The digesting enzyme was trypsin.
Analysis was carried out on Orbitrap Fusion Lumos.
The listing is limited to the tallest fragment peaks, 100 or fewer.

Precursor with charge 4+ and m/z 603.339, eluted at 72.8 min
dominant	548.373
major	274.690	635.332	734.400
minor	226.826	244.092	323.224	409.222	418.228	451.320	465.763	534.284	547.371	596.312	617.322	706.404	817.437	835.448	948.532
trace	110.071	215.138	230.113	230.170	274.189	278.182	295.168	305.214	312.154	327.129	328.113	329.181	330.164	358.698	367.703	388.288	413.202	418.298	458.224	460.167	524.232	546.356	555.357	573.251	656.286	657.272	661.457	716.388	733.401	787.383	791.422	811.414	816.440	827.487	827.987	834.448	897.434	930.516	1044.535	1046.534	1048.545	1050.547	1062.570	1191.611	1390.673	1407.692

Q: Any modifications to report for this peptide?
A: Yes, it bears a TMTpro tag on the N-terminus and a TMTpro tag on K17.

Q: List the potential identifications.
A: [+304.2071]-GGDTVTLNETDLTQIPK[+304.2071] (99%)

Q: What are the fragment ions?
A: 548.373 [y2] | 635.332 [b4] | 274.690 [y2^2] | 734.400 [b5] | 451.320 [y1] | 835.448 [b6] | 817.437 [b6-H2O] | 534.284 [b3] | 948.532 [b7] | 617.322 [b4-H2O] | 244.092 [int. NE] | 706.404 [a5] | 460.167 [int. NETD] | 305.214 [whole tag] | 661.457 [y3] | 1062.570 [b8] | 215.138 [int. TL] | 930.516 [b7-H2O] | 230.113 [int. TQ] | 716.388 [b5-H2O] | 312.154 [int. TDL-H2O] | 330.164 [int. TDL] | 329.181 [int. TLN] | 458.224 [int. TLNE] | 1191.611 [b9] | 1407.692 [b11] | 1390.673 [b11-NH3]

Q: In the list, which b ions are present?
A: b3, b4, b5, b6, b7, b8, b9 and b11.